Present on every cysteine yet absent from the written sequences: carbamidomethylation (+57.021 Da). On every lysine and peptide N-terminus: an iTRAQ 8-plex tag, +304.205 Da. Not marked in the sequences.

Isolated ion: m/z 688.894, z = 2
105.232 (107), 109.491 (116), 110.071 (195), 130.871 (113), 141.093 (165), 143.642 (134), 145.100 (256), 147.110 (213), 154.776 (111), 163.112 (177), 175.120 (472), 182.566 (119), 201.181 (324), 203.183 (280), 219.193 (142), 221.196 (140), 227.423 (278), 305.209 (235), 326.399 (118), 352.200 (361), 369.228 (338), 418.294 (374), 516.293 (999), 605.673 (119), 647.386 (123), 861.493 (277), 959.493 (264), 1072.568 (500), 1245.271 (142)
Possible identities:
* ITQVDFPPR [0.95]
PTMs: only the fixed ones
Formula: C56[13C]7H101N16[15N]O17
Monoisotopic mass: 1375.7767 Da
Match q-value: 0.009
Order taken from the database: T2-D5
Labelled peaks:
175.120	y1
352.200	y3-NH3
369.228	y3
418.294	b1
516.293	y4
861.493	b5
959.493	y8

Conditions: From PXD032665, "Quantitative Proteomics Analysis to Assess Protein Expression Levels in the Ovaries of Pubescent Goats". Taxon: Capra hircus. The sample: strain: Anhui white goat; material: ovary; itraq mix: prepubertal and pubertal ovaries. Enzymatic digestion was performed using trypsin. The measurements were made on Q Exactive HF.